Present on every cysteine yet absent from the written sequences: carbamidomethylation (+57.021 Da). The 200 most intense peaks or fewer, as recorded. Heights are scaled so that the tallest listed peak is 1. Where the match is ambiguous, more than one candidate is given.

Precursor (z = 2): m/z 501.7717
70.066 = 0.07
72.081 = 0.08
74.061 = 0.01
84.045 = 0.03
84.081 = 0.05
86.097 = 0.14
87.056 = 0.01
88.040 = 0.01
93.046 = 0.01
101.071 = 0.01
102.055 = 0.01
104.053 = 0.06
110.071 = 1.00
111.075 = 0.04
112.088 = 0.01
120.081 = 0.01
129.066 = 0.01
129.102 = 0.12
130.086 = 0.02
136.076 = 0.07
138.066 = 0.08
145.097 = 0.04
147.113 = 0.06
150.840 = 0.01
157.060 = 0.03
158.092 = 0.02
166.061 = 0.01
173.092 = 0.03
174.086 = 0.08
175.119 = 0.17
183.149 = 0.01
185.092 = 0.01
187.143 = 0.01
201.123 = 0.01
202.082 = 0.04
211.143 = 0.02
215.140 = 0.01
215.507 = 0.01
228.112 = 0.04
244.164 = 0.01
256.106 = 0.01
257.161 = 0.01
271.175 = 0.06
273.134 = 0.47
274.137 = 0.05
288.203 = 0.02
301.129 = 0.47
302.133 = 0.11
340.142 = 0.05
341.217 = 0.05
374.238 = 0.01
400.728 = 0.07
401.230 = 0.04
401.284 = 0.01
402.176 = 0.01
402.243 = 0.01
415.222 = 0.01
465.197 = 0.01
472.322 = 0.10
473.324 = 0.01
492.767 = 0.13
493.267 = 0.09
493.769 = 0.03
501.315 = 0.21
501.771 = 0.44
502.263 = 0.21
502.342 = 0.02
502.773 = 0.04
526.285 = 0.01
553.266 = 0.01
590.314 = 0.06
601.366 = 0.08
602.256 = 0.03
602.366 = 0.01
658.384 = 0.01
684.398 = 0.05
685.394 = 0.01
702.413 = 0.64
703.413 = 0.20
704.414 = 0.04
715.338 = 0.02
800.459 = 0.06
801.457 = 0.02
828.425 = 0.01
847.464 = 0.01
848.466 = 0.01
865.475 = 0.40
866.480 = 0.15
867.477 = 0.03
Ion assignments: 175.119 [y(1) +R]; 288.203 [y(2) +L]; 401.284 [y(3) +I]; 472.322 [y(4) +A]; 601.366 [y(5) +E]; 702.413 [y(6) +T]; 865.475 [y(7) +Y]; 301.129 [b(2) +HY]; 402.176 [b(3) +T]; 602.256 [b(5) +EA]; 715.338 [b(6) +I]; 828.425 [b(7) +L]; 158.092 [y(1)-NH3]; 271.175 [y(2)-NH3]; 684.398 [y(6)-H2O]; 847.464 [y(7)-H2O]; 273.134 [a(2)]; 492.767 [prec-H2O++]; 501.771 [prec++]; 302.133 [TEA internal]; 465.197 [YTEA internal]; 74.061 [Imm-T]; 84.045 [Imm-E-H2O]; 86.097 [Imm-L/I]; 102.055 [Imm-E]; 110.071 [Imm-H]; 112.088 [Imm-R-NH3]; 136.076 [Imm-Y]; 111.075 [Imm-H isotope]; 274.137 [a(2) isotope]; 473.324 [y(4) isotope]; 493.267 [prec-H2O++ isotope]; 493.769 [prec-H2O++ 2nd isotope]; 602.366 [y(5) isotope]; 703.413 [y(6) isotope]; 704.414 [y(6) 2nd isotope]; 848.466 [y(7)-H2O isotope]; 866.480 [y(7) isotope]; 867.477 [y(7) 2nd isotope]
Rank 1: HYTEAILR (secure, 99%)
Monoisotopic mass: 1001.5294 Da
Mass error: -0.6 ppm
Explained intensity: 73%
Cleavages seen: 7 of 7
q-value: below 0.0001
Protein match: Stress-induced-phosphoprotein 1 (100119701, A0A7M7G5E0)
Species: Nasonia vitripennis

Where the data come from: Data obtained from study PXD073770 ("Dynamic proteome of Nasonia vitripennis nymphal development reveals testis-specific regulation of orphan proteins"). The biological source of the sample is Nasonia vitripennis. Proteins were digested with trypsin. The mass spectrometer was Q Exactive HF.